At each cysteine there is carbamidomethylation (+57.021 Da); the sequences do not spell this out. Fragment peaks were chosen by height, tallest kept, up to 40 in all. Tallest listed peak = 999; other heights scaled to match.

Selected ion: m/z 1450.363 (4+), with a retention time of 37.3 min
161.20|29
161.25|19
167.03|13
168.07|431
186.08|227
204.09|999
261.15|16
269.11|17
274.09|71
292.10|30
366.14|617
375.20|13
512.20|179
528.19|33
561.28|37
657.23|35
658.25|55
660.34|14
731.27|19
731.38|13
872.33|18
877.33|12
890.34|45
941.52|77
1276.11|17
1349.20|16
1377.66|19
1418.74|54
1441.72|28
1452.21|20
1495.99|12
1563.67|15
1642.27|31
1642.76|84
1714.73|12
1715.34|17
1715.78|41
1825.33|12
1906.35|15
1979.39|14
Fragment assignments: nothing assigned
Candidate: not identified

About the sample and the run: Tissue samples come in paired C and N pieces from nine donors (G2–G10), possibly cancer and adjacent normal tissue. Plasma and RB samples were processed in triplicate with additional pretreatment variants (SMSC, RPR). Cleaved with trypsin. Tandem mass spectra were obtained by HCD.